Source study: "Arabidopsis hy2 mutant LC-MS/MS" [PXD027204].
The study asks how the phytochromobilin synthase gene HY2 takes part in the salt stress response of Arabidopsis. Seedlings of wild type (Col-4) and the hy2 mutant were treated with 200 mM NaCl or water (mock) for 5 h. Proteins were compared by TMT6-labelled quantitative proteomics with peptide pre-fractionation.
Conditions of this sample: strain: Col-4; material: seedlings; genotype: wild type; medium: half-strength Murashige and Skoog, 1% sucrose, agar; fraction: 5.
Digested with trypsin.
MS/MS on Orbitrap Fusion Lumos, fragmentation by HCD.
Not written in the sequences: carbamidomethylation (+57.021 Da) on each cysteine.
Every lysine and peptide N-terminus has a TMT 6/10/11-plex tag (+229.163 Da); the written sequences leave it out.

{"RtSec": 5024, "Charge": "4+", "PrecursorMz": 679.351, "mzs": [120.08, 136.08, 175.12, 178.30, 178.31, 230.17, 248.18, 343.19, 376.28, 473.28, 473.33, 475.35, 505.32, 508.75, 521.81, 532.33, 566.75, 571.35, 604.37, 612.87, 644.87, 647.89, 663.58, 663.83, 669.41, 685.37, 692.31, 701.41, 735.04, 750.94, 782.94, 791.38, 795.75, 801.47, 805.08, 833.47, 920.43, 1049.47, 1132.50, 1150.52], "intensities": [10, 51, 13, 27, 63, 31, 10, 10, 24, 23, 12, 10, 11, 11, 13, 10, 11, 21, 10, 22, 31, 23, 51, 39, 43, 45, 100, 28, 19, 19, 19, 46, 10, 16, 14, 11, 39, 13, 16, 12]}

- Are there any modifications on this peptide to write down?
  Yes. To report: oxidation on M11.

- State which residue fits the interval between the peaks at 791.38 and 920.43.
  Subtraction gives 129.05, which matches the residue mass of glutamate (E) (129.04).

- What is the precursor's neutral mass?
  From (m/z − 1.00728) × 4 we get 2713.375 Da.

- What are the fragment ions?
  [(175.12, "y1"), (473.28, "y4"), (685.37, "y6"), (343.19, "y6^2+"), (521.81, "y7^2+"), (571.35, "y8^2+"), (644.87, "y9^2+"), (701.41, "y10^2+"), (782.94, "y11^2+"), (833.47, "y12^2+"), (692.31, "b4"), (791.38, "b5"), (920.43, "b6"), (1049.47, "b7"), (1150.52, "b8"), (612.87, "y9-CH4SO^2+"), (669.41, "y10-CH4SO^2+"), (750.94, "y11-CH4SO^2+"), (801.47, "y12-CH4SO^2+"), (1132.50, "b8-H2O"), (604.37, "int. M(ox)VK"), (136.08, "Y immonium"), (230.17, "tag ion")]

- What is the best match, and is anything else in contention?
  SMEDVEETYIM(ox)VKPDGIQR (prob. 99%)

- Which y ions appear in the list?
  y1, y4, y6, y7, y8, y9, y10, y11 and y12.